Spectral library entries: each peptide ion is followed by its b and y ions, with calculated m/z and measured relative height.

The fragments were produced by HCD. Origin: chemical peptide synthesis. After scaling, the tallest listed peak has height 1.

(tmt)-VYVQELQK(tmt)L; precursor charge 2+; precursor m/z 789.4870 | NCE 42
pico 329.24 intens. 1.00 b1
pico 489.36 intens. 0.33 y2
pico 492.30 intens. 0.83 b2
pico 591.37 intens. 0.43 b3
pico 617.42 intens. 0.27 y3
pico 719.43 intens. 0.32 b4
pico 723.94 intens. 0.03 b8(2+)
pico 730.50 intens. 0.22 y4
pico 848.47 intens. 0.44 b5
pico 859.55 intens. 0.14 y5
pico 961.56 intens. 0.15 b6
pico 987.60 intens. 0.13 y6
pico 1086.67 intens. 0.09 y7
pico 1089.61 intens. 0.08 b7
pico 1249.74 intens. 0.10 y8

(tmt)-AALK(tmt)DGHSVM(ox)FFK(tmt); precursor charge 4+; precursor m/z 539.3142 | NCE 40
pico 301.21 intens. 0.04 b1
pico 372.24 intens. 0.06 b2
pico 376.28 intens. 0.40 y1
pico 384.57 intens. 0.18 b7(3+)
pico 413.58 intens. 0.23 b8(3+)
pico 421.80 intens. 0.06 b4(2+)
pico 446.60 intens. 0.02 b9(3+)
pico 479.31 intens. 0.47 b5(2+)
pico 485.33 intens. 0.03 b3
pico 495.61 intens. 0.03 b10(3+)
pico 507.82 intens. 1.00 b6(2+)
pico 523.34 intens. 0.36 y2
pico 576.35 intens. 0.18 b7(2+)
pico 619.87 intens. 0.12 b8(2+)
pico 669.40 intens. 0.04 b9(2+)
pico 670.41 intens. 0.31 y3
pico 742.92 intens. 0.01 b10(2+)
pico 817.45 intens. 0.05 y4
pico 957.61 intens. 0.01 b5
pico 1014.63 intens. 0.01 b6

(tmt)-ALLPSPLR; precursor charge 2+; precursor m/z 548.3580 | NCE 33
pico 175.12 intens. 0.84 y1
pico 285.17 intens. 0.01 y5(2+)
pico 288.20 intens. 0.01 y2
pico 301.21 intens. 0.39 b1
pico 385.26 intens. 0.08 y3
pico 414.29 intens. 0.49 b2
pico 472.29 intens. 0.02 y4
pico 527.38 intens. 1.00 b3
pico 569.34 intens. 0.56 y5
pico 624.43 intens. 0.03 b4
pico 682.42 intens. 0.20 y6
pico 711.46 intens. 0.51 b5
pico 795.51 intens. 0.26 y7
pico 921.60 intens. 0.18 b7

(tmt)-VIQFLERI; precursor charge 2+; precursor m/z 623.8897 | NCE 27
pico 288.20 intens. 0.47 y2
pico 329.24 intens. 0.70 b1
pico 442.32 intens. 0.33 b2
pico 558.34 intens. 1.00 b7(2+)
pico 570.38 intens. 0.29 b3
pico 677.40 intens. 0.17 y5
pico 717.45 intens. 0.40 b4
pico 805.46 intens. 0.25 y6
pico 830.53 intens. 0.36 b5
pico 918.54 intens. 0.68 y7
pico 959.58 intens. 0.58 b6

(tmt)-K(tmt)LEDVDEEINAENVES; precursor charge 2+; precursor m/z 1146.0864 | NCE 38
pico 106.05 intens. 0.01 y1
pico 235.09 intens. 0.01 y2
pico 587.43 intens. 0.17 b1
pico 700.51 intens. 0.05 b2
pico 708.88 intens. 1.00 b8(2+)
pico 765.43 intens. 0.26 b9(2+)
pico 822.45 intens. 0.32 b10(2+)
pico 829.55 intens. 0.07 b3
pico 857.97 intens. 0.12 b11(2+)
pico 922.49 intens. 0.05 b12(2+)
pico 944.58 intens. 0.22 b4
pico 979.51 intens. 0.01 b13(2+)
pico 1043.65 intens. 0.04 b5
pico 1158.68 intens. 0.14 b6
pico 1287.72 intens. 0.07 b7
pico 1416.76 intens. 0.11 b8
pico 1529.85 intens. 0.02 b9
pico 1643.89 intens. 0.01 b10

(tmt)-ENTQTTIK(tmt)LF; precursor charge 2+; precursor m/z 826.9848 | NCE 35
pico 359.21 intens. 0.33 b1
pico 473.26 intens. 0.21 b2
pico 574.30 intens. 0.17 b3
pico 636.43 intens. 0.38 y3
pico 687.90 intens. 1.00 b8(2+)
pico 702.36 intens. 0.23 b4
pico 744.45 intens. 0.50 b9(2+)
pico 749.51 intens. 0.14 y4
pico 803.41 intens. 0.18 b5
pico 850.56 intens. 0.15 y5
pico 904.46 intens. 0.23 b6
pico 951.61 intens. 0.17 y6
pico 1017.54 intens. 0.19 b7
pico 1079.67 intens. 0.07 y7
pico 1180.71 intens. 0.07 y8
pico 1294.76 intens. 0.10 y9

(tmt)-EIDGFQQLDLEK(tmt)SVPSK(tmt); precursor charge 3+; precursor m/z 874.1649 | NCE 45
pico 330.22 intens. 0.02 y4(2+)
pico 359.21 intens. 0.80 b1
pico 376.28 intens. 0.32 y1
pico 463.31 intens. 0.15 y2
pico 472.30 intens. 0.21 b2
pico 552.36 intens. 0.03 y6(2+)
pico 560.36 intens. 1.00 y3
pico 587.32 intens. 0.72 b3
pico 616.88 intens. 0.01 y7(2+)
pico 644.35 intens. 0.41 b4
pico 659.43 intens. 0.15 y4
pico 673.43 intens. 0.06 y8(2+)
pico 746.46 intens. 0.10 y5
pico 787.48 intens. 0.02 y10(2+)
pico 791.41 intens. 0.29 b5
pico 915.54 intens. 0.03 y12(2+)
pico 919.47 intens. 0.21 b6
pico 938.02 intens. 0.03 b12(2+)
pico 1047.53 intens. 0.14 b7
pico 1103.72 intens. 0.02 y6
pico 1160.61 intens. 0.04 b8
pico 1275.64 intens. 0.14 b9
pico 1388.73 intens. 0.02 b10
pico 1517.77 intens. 0.03 b11

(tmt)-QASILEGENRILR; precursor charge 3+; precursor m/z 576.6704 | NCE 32
pico 175.12 intens. 0.67 y1
pico 336.22 intens. 0.78 y5(2+)
pico 358.23 intens. 0.22 b1
pico 429.25 intens. 1.00 y7(2+)
pico 516.30 intens. 0.44 b3
pico 629.38 intens. 0.78 b4
pico 664.36 intens. 0.22 b10(2+)
pico 685.89 intens. 0.22 y12(2+)
pico 720.90 intens. 0.22 b11(2+)
pico 742.47 intens. 0.33 b5
pico 777.45 intens. 0.44 b12(2+)
pico 871.51 intens. 0.33 b6
pico 1057.57 intens. 0.11 b8

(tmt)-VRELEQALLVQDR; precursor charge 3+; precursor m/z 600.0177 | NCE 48
pico 175.12 intens. 1.00 y1
pico 243.17 intens. 0.19 b2(2+)
pico 290.15 intens. 0.10 y2
pico 307.69 intens. 0.15 b3(2+)
pico 329.24 intens. 0.24 b1
pico 364.24 intens. 0.06 b4(2+)
pico 418.20 intens. 0.15 y3
pico 428.76 intens. 0.39 b5(2+)
pico 485.34 intens. 0.05 b2
pico 492.79 intens. 0.68 b6(2+)
pico 517.27 intens. 0.25 y4
pico 528.31 intens. 0.31 b7(2+)
pico 584.85 intens. 0.07 b8(2+)
pico 614.38 intens. 0.04 b3
pico 630.36 intens. 0.22 y5
pico 727.47 intens. 0.03 b4
pico 743.44 intens. 0.12 y6
pico 812.47 intens. 0.03 b12(2+)
pico 814.48 intens. 0.11 y7
pico 856.51 intens. 0.24 b5
pico 942.54 intens. 0.05 y8
pico 984.57 intens. 0.16 b6
pico 1055.60 intens. 0.11 b7
pico 1071.58 intens. 0.03 y9
pico 1168.69 intens. 0.03 b8
pico 1184.66 intens. 0.02 y10

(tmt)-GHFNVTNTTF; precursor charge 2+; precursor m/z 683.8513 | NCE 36
pico 166.09 intens. 0.13 y1
pico 267.13 intens. 0.16 y2
pico 287.19 intens. 0.08 b1
pico 392.72 intens. 0.37 b5(2+)
pico 424.25 intens. 0.64 b2
pico 443.24 intens. 0.11 b6(2+)
pico 500.26 intens. 0.10 b7(2+)
pico 550.79 intens. 0.02 b8(2+)
pico 571.32 intens. 0.40 b3
pico 685.36 intens. 1.00 b4
pico 784.43 intens. 0.45 b5
pico 885.48 intens. 0.19 b6
pico 999.52 intens. 0.21 b7

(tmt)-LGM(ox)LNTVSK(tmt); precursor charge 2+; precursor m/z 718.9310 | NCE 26
pico 343.25 intens. 1.00 b1
pico 376.28 intens. 0.53 y1
pico 400.28 intens. 0.34 b2
pico 463.31 intens. 0.91 y2
pico 547.31 intens. 0.31 b3
pico 562.38 intens. 0.42 y3
pico 660.40 intens. 0.22 b4
pico 663.42 intens. 0.48 y4
pico 774.44 intens. 0.13 b5
pico 777.47 intens. 0.64 y5
pico 875.49 intens. 0.22 b6
pico 890.55 intens. 0.40 y6
pico 974.55 intens. 0.39 b7
pico 1037.59 intens. 0.09 y7
pico 1061.59 intens. 0.15 b8
pico 1094.61 intens. 0.55 y8

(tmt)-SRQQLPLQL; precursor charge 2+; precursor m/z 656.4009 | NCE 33
pico 132.10 intens. 0.02 y1
pico 260.16 intens. 0.17 y2
pico 317.20 intens. 0.02 b1
pico 365.21 intens. 0.06 b4(2+)
pico 373.24 intens. 0.02 y3
pico 421.76 intens. 0.25 b5(2+)
pico 470.30 intens. 0.44 y4
pico 473.30 intens. 0.03 b2
pico 526.82 intens. 0.40 b7(2+)
pico 583.38 intens. 0.03 y5
pico 590.85 intens. 1.00 b8(2+)
pico 601.36 intens. 0.02 b3
pico 729.42 intens. 0.06 b4
pico 842.50 intens. 0.22 b5
pico 995.60 intens. 0.01 y8
pico 1052.64 intens. 0.12 b7

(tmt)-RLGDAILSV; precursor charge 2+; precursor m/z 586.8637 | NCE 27
pico 118.09 intens. 0.03 y1
pico 205.12 intens. 0.36 y2
pico 318.20 intens. 0.08 y3
pico 336.21 intens. 0.43 b4(2+)
pico 371.72 intens. 0.08 b5(2+)
pico 386.27 intens. 0.02 b1
pico 428.27 intens. 0.22 b6(2+)
pico 484.81 intens. 1.00 b7(2+)
pico 502.32 intens. 0.02 y5
pico 528.32 intens. 0.82 b8(2+)
pico 671.40 intens. 0.08 b4
pico 742.44 intens. 0.02 b5
pico 855.52 intens. 0.13 b6
pico 968.61 intens. 0.14 b7
pico 1055.64 intens. 0.02 b8

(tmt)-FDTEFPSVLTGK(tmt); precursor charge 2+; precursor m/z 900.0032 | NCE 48
pico 376.28 intens. 0.21 y1
pico 377.24 intens. 0.24 b1
pico 433.30 intens. 0.25 y2
pico 492.27 intens. 1.00 b2
pico 534.34 intens. 0.22 y3
pico 593.31 intens. 0.32 b3
pico 647.43 intens. 0.15 y4
pico 722.36 intens. 0.62 b4
pico 746.50 intens. 0.03 y5
pico 869.42 intens. 0.22 b5
pico 930.58 intens. 0.07 y7
pico 966.48 intens. 0.05 b6
pico 1053.51 intens. 0.05 b7